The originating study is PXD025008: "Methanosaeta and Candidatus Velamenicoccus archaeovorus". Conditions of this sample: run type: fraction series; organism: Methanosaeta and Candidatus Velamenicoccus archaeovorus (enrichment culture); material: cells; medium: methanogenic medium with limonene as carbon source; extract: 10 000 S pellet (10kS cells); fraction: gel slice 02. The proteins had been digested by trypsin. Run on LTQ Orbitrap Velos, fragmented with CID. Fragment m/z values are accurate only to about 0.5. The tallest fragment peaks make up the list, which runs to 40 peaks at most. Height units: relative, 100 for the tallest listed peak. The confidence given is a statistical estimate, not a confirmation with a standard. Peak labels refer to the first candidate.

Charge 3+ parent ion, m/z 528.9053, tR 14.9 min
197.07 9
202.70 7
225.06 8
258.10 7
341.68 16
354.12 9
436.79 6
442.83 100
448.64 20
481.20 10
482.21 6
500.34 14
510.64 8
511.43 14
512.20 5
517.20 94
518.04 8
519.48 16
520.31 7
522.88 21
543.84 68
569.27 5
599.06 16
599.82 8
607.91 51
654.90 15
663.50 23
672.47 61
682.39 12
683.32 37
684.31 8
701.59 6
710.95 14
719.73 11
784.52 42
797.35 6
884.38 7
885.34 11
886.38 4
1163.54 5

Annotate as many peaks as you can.
202.70 -> y3++, 519.48 -> y4, 682.39 -> y5, 341.68 -> y5++, 797.35 -> y6, 884.38 -> y7, 442.83 -> y7++, 500.34 -> y8++, 543.84 -> y9++, 607.91 -> y10++, 672.47 -> y11++, 448.64 -> y11+++, 258.10 -> y2-H2O, 663.50 -> y11-H2O++, 225.06 -> b2-NH3, 354.12 -> b3-NH3, 481.20 -> b4-H2O, 569.27 -> b5-NH3, 683.32 -> b6-H2O, 885.34 -> b8-H2O, 1163.54 -> b10-H2O, 710.95 -> b12-H2O++, 599.06 -> y10-H2O++ or y10-NH3++, 719.73 -> b12++ or y12-H2O++, 522.88 -> prec-H2O+++, 520.31 -> y4 13C

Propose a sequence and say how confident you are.
1. QIEQSDSDYDKEK (secure, 99%)

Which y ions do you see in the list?
y3, y4, y5, y6, y7, y8, y9, y10 and y11.